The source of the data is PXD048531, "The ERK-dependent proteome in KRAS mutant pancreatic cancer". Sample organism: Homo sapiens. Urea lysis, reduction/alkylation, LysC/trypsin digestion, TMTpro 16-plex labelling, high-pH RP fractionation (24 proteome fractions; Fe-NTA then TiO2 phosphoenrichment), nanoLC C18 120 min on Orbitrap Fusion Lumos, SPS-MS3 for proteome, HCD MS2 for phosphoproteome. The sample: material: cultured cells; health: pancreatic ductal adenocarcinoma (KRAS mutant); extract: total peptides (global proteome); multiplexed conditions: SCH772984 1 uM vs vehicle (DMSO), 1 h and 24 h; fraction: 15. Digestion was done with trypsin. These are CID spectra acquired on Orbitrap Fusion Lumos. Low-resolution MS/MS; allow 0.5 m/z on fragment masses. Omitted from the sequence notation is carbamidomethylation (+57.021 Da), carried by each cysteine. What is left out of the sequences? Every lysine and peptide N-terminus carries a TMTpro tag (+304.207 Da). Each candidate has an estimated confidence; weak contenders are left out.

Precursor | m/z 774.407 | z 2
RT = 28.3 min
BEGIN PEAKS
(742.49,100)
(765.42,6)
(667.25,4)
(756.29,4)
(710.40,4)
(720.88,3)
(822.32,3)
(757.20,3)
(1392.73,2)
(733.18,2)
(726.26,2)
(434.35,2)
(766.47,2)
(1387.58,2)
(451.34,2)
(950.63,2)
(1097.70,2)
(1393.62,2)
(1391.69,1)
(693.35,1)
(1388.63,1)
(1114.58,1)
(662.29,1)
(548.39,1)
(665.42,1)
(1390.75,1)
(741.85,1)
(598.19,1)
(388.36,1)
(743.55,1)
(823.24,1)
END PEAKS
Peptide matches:
1. EQMEQM[+15.9949]K (confidence 0.90)
Modifications: oxidation on M6
Elemental formula: C52[13C]14H112N12[15N]4O21S2
Calculated monoisotopic mass: 1546.7980 Da
Intensity explained: 8%
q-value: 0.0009
Protein match: Protein FAM50A (FAM50A, Q14320)
Protein's organism: Homo sapiens
Order not shown by the fragments: E1-E4, Q5-M6
Annotation:
451.34	y1+
726.26	y3+
765.42	parent-H2O++
822.32	b4+
823.24	b4+ isotope